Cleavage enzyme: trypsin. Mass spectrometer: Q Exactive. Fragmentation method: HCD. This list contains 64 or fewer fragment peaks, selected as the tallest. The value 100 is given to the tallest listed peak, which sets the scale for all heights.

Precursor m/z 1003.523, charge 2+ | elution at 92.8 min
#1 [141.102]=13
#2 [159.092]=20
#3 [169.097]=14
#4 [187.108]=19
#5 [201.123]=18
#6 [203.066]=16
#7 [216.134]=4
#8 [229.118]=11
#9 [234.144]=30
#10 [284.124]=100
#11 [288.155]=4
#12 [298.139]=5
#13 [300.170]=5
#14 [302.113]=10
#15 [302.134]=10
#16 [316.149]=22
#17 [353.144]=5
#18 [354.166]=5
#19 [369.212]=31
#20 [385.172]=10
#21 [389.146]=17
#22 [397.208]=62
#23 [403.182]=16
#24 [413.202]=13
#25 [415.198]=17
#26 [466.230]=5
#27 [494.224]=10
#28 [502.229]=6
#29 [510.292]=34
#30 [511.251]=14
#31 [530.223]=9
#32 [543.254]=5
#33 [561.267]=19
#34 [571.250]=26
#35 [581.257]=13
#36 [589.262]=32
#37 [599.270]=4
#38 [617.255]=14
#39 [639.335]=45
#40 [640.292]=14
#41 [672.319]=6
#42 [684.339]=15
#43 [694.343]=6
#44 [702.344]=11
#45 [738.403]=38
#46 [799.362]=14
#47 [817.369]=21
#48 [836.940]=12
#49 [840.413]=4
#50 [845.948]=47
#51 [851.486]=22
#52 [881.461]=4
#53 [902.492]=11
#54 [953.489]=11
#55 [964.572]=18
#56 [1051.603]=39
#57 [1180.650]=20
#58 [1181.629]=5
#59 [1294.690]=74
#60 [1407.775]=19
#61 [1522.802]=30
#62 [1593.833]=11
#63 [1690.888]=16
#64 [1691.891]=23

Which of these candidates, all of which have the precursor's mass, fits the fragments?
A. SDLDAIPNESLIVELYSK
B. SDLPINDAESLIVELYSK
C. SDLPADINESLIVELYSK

Candidate C, SDLPADINESLIVELYSK.

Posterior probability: 0.99
Peak annotations:
internal PA-CO 141.10
internal PA 169.10
internal SL 201.12
b2 203.07
y2-H2O 216.13
internal DL 229.12
y2 234.14
internal PAD 284.12
a3 288.16
b3-H2O 298.14
b3 316.15
y3 397.21
b4 413.20
b5-H2O 466.23
y4 510.29
internal PADIN 511.25
b6-H2O 581.26
b6 599.27
y5 639.34
internal PADINE 640.29
b7-H2O 694.34
y6 738.40
y15-H2O²⁺ 836.94
y15²⁺ 845.95
y7 851.49
y16²⁺ 902.49
y8 964.57
y9 1051.60
y10 1180.65
y11 1294.69
y12 1407.78
y13 1522.80
y14 1593.83
y15 1690.89
y15 iso1 1691.89